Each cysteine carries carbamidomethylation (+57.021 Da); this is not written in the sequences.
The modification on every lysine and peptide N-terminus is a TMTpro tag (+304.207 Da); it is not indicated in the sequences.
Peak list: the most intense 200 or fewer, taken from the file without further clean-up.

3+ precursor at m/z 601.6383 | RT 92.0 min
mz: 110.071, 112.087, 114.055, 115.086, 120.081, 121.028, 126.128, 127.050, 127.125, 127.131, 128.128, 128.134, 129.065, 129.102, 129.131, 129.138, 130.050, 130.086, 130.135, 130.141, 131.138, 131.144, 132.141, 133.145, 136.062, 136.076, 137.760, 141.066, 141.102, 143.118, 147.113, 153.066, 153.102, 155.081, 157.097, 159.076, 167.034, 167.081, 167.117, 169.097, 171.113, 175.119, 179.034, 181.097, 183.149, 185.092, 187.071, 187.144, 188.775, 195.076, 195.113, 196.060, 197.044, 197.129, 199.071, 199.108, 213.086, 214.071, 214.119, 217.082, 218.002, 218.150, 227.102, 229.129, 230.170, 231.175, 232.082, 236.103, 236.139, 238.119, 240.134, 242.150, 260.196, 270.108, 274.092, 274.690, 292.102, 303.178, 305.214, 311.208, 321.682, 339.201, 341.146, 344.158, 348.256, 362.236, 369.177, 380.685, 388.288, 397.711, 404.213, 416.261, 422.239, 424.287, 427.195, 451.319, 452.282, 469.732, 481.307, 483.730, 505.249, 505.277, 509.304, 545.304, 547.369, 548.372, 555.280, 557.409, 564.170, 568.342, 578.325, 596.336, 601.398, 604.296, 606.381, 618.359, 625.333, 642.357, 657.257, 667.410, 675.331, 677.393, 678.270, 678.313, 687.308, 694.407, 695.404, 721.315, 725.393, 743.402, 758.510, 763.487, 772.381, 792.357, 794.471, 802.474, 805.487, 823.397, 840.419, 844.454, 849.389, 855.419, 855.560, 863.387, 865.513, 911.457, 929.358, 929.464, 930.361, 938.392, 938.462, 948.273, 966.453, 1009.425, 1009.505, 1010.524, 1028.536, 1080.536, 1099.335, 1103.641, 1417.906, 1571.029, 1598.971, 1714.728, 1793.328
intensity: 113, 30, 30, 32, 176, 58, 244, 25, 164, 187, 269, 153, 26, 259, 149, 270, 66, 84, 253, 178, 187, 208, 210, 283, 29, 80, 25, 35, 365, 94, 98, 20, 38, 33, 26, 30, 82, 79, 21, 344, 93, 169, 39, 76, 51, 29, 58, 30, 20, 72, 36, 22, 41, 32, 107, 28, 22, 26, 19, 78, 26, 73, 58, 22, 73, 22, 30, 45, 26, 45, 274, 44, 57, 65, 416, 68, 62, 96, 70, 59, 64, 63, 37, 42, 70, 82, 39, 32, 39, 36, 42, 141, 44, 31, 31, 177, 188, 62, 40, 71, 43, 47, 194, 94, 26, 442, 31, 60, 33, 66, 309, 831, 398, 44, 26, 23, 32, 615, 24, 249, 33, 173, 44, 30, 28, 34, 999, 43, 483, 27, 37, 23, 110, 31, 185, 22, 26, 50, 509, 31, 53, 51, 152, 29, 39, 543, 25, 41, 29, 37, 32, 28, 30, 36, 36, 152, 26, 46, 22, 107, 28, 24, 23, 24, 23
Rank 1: GFSVVADT[Phospho]PELQR
Assignment confidence: 99%
Lower-ranked matches: none
Modifications: phosphorylation on T8; Formula: C70[13C]7H125N18[15N]2O27P; Mass error: -0.3 ppm; Share of listed intensity explained: 56%; Source protein: LIM and SH3 domain protein 1 (Lasp1, Q99MZ8); Measured neutral mass: 1801.893 Da; Stretches of unproven order: D7-T8
What each peak is:
R-NH3 immonium: 112.087
F immonium: 120.081
reporter ion: 126.128
reporter ion: 127.125
reporter ion: 127.131
reporter ion: 128.128
reporter ion: 128.134
reporter ion: 129.131
reporter ion: 129.138
reporter ion: 130.135
reporter ion: 130.141
reporter ion: 131.138
reporter ion: 131.144
reporter ion: 132.141
reporter ion: 133.145
int(VA-CO): 143.118
int(AD-CO): 159.076
int(VA): 171.113
y1: 175.119
int(AD): 187.071
int(PE-CO): 199.108
int(PE): 227.102
int(LQ): 242.150
y2: 303.178
tag ion: 305.214
y5^2: 321.682
b1: 362.236
y3: 416.261
a2: 481.307
b2: 509.304
y4: 545.304
a3: 568.342
b3-H2O: 578.325
b3: 596.336
y5-NH3: 625.333
y5: 642.357
a4: 667.410
b4-H2O: 677.393
b4: 695.404
y6-H3PO4: 725.393
b5: 794.471
y7-H3PO4: 840.419
b6: 865.513
y8-H3PO4: 911.457
y7: 938.392
y8: 1009.425
y9-H3PO4: 1010.524

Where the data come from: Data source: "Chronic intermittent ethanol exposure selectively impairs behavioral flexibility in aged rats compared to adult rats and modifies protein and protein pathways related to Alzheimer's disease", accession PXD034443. The sample material stems from Rattus norvegicus. Sample details: material: hippocampus; time: young adult (8 weeks old at start); extract: phosphopeptide enrichment; tmt mix: ethanol gavage and water gavage rats; fraction: 3. Peptides were generated by digestion with trypsin. Spectra from Q Exactive HF.